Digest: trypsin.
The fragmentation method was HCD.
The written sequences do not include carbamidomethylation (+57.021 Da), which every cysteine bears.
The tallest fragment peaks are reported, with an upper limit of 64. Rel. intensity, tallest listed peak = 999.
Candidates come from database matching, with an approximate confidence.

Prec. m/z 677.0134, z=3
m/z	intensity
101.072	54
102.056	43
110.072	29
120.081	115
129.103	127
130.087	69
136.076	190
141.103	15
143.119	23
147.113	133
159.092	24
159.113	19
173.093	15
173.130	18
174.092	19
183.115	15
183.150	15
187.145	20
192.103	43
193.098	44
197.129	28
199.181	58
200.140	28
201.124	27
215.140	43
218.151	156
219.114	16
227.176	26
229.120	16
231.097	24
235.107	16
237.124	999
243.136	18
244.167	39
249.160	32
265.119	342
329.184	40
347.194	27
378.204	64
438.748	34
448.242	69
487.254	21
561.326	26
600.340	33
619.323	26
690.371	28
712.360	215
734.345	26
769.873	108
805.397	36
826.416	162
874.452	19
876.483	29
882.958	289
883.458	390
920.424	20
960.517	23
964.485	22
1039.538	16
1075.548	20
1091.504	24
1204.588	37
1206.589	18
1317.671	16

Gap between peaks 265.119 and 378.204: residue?
The separation is 113.085, consistent with leucine or isoleucine (L/I) at residue mass 113.084.

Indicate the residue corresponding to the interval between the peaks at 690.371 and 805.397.
Observed 115.026, residue mass 115.027, matched to aspartate (D).

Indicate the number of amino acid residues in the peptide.
17 residues in total.

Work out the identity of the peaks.
102.056 → imm(E)
120.081 → imm(F)
129.103 → y1-H2O
130.087 → y1-NH3
136.076 → imm(Y)
147.113 → y1
187.145 → int(IT-CO)
197.129 → int(IT-H2O)
199.181 → int(LL-CO)
200.140 → y2-H2O
201.124 → y2-NH3
215.140 → int(IT)
218.151 → y2
227.176 → int(LL)
229.120 → int(LD)
231.097 → int(TE)
237.124 → a2
243.136 → int(EI)
265.119 → b2
329.184 → y3-H2O
347.194 → y3
378.204 → b3
448.242 → y4
561.326 → y5
690.371 → y6
712.360 → y12++
769.873 → y13++
805.397 → y7
826.416 → y14++
874.452 → y15-NH3++
882.958 → y15++
883.458 → y15++ isotope
920.424 → y8
964.485 → y16++

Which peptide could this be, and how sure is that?
1. TYLLDFRSIDDEITEAK (0.99)

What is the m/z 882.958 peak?
The ion y15++ gives the peak at m/z 882.958; it corresponds to the last 15 residues (LLDFRSIDDEITEAK), charge 2+.